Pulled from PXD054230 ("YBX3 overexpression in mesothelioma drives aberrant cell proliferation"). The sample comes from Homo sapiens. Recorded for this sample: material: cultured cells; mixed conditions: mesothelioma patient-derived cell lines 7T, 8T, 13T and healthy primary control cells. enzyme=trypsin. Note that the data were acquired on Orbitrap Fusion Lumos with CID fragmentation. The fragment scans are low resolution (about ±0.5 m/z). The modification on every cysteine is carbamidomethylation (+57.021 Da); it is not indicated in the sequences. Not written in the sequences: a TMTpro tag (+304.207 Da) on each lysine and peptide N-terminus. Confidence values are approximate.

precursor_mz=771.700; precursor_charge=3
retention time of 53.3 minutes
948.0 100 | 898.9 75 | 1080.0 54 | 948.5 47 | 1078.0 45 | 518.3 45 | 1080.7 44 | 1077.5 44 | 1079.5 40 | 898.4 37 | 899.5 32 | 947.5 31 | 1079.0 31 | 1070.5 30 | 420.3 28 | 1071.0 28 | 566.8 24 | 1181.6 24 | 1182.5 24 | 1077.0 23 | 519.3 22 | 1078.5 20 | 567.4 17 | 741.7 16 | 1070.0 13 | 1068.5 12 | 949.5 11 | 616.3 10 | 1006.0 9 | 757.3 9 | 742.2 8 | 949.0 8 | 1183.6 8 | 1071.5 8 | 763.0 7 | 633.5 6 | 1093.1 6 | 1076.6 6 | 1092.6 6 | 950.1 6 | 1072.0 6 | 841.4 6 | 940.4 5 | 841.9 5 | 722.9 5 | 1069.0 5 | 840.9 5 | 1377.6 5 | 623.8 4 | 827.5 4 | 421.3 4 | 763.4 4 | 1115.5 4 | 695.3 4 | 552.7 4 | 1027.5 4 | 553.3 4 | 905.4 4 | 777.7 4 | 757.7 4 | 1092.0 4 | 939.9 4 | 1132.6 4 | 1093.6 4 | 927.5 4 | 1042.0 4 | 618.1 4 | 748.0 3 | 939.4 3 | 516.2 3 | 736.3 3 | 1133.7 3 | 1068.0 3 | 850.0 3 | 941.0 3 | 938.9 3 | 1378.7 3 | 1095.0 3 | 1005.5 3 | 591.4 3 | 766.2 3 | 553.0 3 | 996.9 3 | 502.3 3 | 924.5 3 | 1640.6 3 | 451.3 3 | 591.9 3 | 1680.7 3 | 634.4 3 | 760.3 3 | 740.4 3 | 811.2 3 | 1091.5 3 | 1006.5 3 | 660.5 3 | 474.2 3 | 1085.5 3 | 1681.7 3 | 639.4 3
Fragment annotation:
| m/z | ion |
|---|---|
| 518.3 | y4 |
| 924.5 | y7 |
| 1181.6 | y9 |
| 591.4 | y9++ |
| 947.5 | y15++ |
| 420.3 | b1 |
| 1132.6 | b7 |
| 566.8 | b7++ |
| 695.3 | b9++ |
| 898.9 | b12++ |
| 1005.5 | b14++ |
| 1070.0 | b15++ |
| 1115.5 | b7-NH3 |
| 616.3 | b3-NH3 or y5-NH3 |
| 421.3 | b1 M+1 |
| 1133.7 | b7 M+1 |
Match: DGRPLCEPCYQDTLER [secure]
Calculated mass: 2312.0850 Da
Intensity explained: 23%
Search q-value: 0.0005
Source protein: Filamin-binding LIM protein 1 (FBLIM1, Q8WUP2)
Organism: Homo sapiens